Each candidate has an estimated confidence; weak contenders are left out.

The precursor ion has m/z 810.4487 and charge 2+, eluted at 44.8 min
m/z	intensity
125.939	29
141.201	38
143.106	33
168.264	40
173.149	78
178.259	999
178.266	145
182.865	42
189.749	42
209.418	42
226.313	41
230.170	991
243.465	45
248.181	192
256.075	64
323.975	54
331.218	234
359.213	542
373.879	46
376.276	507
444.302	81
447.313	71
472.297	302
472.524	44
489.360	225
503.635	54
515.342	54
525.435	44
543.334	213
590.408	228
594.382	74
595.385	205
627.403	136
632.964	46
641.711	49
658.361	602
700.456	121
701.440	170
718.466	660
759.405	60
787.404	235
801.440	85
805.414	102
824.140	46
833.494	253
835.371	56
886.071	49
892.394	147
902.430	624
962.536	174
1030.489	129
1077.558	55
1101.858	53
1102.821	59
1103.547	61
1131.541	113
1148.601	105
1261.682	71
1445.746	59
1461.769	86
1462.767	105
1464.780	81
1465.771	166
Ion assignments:
376.276  y1
489.360  y2
590.408  y3
718.466  y4
833.494  y5
962.536  y6
1077.558  y7
1148.601  y8
1261.682  y9
359.213  b1
472.297  b2
543.334  b3
658.361  b4
787.404  b5
902.430  b6
1030.489  b7
1131.541  b8
700.456  y4-H2O
701.440  y4-NH3
331.218  a1
444.302  a2
515.342  a3
759.405  a5
1103.547  a8
801.440  p-H2O^2
230.170  whole tag
Suggested sequence: (tmt)-ELADEN(deam)QTLK(tmt) [confident]
Monoisotopic mass: 1618.8820 Da
Explained intensity: 65%
Bond coverage: 9 of 9
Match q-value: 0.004
Protein match: NSFL1 cofactor p47 (Nsfl1c, G3H6Y6)
Protein positions: 349-358
Protein's organism: Cricetulus griseus
Precursor neutral mass: 1618.883 Da

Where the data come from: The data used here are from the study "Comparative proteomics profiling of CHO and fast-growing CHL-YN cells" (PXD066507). The sample is from Cricetulus griseus. Sample details: tmt channels: CHO-K1-IgG cells, CHL-YN-IgG cells, lung tissue (triplicates); fraction: 23. Enzyme used for proteolysis: trypsin. MS instrument: Orbitrap Fusion Lumos | fragmentation: HCD.